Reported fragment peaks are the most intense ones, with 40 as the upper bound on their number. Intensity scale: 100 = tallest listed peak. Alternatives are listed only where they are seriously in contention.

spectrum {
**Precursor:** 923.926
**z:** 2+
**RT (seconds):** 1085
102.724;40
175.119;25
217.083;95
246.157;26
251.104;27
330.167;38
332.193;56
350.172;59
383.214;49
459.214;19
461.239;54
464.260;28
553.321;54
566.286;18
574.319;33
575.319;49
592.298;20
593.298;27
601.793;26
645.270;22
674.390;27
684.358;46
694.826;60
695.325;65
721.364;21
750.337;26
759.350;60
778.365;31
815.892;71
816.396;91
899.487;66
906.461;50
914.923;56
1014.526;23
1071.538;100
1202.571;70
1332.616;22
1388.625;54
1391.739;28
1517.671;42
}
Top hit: SEIEGEMGDSKMGLHAR
Match probability: 0.99
Modified residues: none
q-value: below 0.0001
Protein: Protein RecA (recA, F0RHY0)
Species: Cellulophaga lytica
Observed mass: 1845.837 Da
Peak annotations:
175.119,y1
217.083,b2
246.157,y2
330.167,b3
383.214,y3
459.214,b4
553.321,y5
601.793,y11^2+
645.270,b6
684.358,y6
694.826,y13^2+
695.325,y13^2+ isotope
750.337,y14-H2O^2+
759.350,y14^2+
815.892,y15^2+
816.396,y15^2+ isotope
899.487,y8
914.923,parent-H2O^2+
1014.526,y9
1071.538,y10
1202.571,y11
1388.625,y13
1517.671,y14

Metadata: Species listed for the study: Cellulophaga lytica and Pseudosulfitobacter pseudonitzschiae. Sample details: material: cells from agar colonies; medium: RMAR agar (1.2% agar). The protease used was trypsin. Tandem mass spectra were obtained on Orbitrap Exploris 480 by means of HCD fragmentation.